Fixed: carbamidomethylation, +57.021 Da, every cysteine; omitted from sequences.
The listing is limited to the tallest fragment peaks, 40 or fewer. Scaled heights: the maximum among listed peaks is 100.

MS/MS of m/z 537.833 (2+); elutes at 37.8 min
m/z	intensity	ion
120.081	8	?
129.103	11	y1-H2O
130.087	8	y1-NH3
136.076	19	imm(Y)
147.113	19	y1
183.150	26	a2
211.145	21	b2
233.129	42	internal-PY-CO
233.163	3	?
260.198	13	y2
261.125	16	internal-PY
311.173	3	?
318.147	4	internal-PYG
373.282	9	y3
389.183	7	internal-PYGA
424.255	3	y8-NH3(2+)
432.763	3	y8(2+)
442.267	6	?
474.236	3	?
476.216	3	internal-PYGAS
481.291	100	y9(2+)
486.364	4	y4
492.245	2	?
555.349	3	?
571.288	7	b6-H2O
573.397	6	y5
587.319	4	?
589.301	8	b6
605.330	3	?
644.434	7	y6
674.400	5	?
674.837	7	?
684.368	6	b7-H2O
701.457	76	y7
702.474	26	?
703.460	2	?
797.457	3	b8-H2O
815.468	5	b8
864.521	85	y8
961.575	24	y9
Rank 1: LPYGASILIK (confidence 50%); alternatively LPYGASILLK (confidence 50%)
These differ only by I and L, which have the same mass.
Neutral mass: 1073.651 Da

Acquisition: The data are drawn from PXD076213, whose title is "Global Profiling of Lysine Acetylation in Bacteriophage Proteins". The study profiles lysine acetylation across the proteome of the Acinetobacter baumannii phage vB_AbaM_DLP3. It compares purified phage particles with phage-infected host cells sampled 15 minutes after infection, and tests several protein solubilisation methods (urea, RapiGest, deoxycholate) to improve coverage. Digestion protease: trypsin. These are HCD spectra acquired on Q Exactive HF.